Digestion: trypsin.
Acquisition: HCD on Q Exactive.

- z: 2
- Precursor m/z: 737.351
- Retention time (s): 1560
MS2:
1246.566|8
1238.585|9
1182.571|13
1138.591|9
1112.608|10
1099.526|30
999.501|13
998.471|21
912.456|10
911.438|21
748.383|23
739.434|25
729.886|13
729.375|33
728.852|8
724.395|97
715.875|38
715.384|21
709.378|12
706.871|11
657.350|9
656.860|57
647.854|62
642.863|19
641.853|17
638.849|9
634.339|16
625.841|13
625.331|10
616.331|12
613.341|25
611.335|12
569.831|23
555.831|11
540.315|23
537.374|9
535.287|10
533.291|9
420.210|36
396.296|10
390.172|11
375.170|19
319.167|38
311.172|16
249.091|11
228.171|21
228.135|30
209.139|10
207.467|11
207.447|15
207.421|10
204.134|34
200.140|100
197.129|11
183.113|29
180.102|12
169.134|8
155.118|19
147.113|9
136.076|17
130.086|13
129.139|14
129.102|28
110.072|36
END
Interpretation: NLM(+15.99)TSYNTLTN(+0.98)GK
Confidence: confident, 98%
Close rivals: none close
Molecular formula: C61H100N16O24S
Calculated mass: 1472.6817 Da
Bonds covered: 10 of 12
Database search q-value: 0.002
Order not shown by the fragments: N1-L2, T10-N11
Fragment matches: 147.113 (y1), 204.134 (y2), 420.210 (y4), 533.291 (y5), 634.339 (y6), 748.383 (y7), 911.438 (y8), 998.471 (y9), 1099.526 (y10), 1246.566 (y11), 228.135 (b2), 375.170 (b3), 129.102 (y1-H2O), 130.086 (y1-NH3), 616.331 (y6-H2O), 1182.571 (y11-CH4SO), 311.172 (b3-CH4SO), 200.140 (a2), 136.076 (immonium Y)